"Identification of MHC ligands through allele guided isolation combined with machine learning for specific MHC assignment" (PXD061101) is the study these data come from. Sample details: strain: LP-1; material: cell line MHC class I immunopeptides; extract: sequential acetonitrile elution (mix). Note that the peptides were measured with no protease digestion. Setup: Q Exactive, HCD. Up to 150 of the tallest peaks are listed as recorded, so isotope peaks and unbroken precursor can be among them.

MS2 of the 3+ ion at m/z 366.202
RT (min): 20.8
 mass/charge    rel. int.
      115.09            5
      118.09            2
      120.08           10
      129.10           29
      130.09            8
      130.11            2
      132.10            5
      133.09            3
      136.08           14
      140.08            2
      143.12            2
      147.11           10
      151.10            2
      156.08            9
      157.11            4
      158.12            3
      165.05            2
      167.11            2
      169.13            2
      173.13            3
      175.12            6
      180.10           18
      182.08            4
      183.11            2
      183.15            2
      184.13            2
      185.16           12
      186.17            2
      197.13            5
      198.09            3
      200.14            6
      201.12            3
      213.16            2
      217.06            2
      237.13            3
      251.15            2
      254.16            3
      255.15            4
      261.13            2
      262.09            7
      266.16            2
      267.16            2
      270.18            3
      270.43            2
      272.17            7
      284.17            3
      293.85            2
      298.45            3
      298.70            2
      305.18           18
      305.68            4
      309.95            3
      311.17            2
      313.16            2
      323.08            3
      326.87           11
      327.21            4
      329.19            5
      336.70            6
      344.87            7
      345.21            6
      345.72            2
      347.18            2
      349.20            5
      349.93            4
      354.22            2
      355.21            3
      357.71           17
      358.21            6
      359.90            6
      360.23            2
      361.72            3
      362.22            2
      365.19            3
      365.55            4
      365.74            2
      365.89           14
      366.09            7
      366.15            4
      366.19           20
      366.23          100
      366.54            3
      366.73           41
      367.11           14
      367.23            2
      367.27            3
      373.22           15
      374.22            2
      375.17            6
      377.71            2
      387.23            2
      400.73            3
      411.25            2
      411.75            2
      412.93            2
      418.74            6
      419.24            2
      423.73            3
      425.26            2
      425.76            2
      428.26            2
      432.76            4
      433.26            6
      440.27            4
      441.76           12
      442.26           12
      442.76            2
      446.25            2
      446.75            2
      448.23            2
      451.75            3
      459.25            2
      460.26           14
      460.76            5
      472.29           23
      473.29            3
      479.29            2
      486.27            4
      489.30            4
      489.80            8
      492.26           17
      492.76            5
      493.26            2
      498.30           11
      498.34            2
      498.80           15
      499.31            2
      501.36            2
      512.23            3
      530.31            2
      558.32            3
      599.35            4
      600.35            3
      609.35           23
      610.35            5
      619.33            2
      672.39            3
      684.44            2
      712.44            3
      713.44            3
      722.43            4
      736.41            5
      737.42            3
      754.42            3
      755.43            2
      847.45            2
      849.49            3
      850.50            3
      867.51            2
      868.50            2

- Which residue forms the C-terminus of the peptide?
  R (arginine).

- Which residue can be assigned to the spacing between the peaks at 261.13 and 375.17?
  For a gap of 114.04, the match is asparagine (N), with residue mass 114.04.

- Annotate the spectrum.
  y1 = 175.12 | y2 = 272.17 | y3 = 373.22 | y4 = 472.29 | y5 = 609.35 | y5++ = 305.18 | y6 = 722.43 | y6++ = 361.72 | y7++ = 418.74 | y8++ = 492.26 | b2 = 261.13 | b3 = 375.17 | b5++ = 313.16 | y1-H2O = 157.11 | y2-H2O = 254.16 | y2-NH3 = 255.15 | y3-H2O = 355.21 | y8-CH4SO++ = 460.26 | b2-CH4SO = 197.13 | b3-CH4SO = 311.17 | p-CH4SO+++ = 344.87 | int. NIH = 365.19 | int. M(ox)NIH = 512.23 | y5++ 13C = 305.68 | y6++ 13C = 362.22 | y3 13C = 374.22 | y7++ 13C = 419.24 | y8-CH4SO++ 13C = 460.76 | y4 13C = 473.29 | y8++ 13C = 492.76 | y8++ 13C2 = 493.26 | y5 13C = 610.35

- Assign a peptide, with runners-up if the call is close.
  1. LM(ox)NIHVTPR (0.99)

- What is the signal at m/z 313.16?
  The signal at m/z 313.16 corresponds to b5++, namely the first 5 residues (LMNIH), charge 2+.

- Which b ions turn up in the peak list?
  b2, b3 and b5.